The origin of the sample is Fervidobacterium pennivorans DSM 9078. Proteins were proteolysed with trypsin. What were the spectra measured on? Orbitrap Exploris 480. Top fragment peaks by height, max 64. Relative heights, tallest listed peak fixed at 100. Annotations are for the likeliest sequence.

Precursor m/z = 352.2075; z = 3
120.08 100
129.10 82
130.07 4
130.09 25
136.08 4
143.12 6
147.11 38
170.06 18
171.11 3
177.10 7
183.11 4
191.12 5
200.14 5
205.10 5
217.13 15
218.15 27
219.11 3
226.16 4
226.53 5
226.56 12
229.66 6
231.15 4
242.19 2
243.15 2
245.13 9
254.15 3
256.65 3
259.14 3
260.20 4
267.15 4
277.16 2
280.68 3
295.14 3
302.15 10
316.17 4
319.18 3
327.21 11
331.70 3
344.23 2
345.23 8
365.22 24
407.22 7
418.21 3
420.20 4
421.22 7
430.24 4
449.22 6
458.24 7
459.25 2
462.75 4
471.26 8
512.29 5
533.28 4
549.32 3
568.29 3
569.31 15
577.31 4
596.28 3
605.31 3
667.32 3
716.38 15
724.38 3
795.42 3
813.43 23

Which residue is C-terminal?
K = lysine.

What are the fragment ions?
147.11	y1 +K
218.15	y2 +A
365.22	y3 +F
183.11	y3^2
512.29	y4 +F
256.65	y4^2
569.31	y5 +G
716.38	y6 +F
813.43	y7 +P
407.22	y7^2
471.26	y8^2 +K
242.19	b2 +IK
129.10	y1-H2O
130.09	y1-NH3
200.14	y2-H2O
462.75	y8-NH3^2
177.10	FG-CO internal
191.12	FA-CO internal
205.10	FG internal
217.13	PF-CO internal
219.11	FA internal
226.16	KP internal
245.13	PF internal
267.15	FF-CO internal
295.14	FF internal
302.15	PFG internal
430.24	KPFG internal
449.22	PFGF internal
596.28	PFGFF internal
667.32	PFGFFA internal
120.08	immonium F

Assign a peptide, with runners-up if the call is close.
  IKPFGFFAK | 99%

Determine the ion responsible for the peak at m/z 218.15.
m/z 218.15 is y2: the last 2 residues (AK), charge 1+.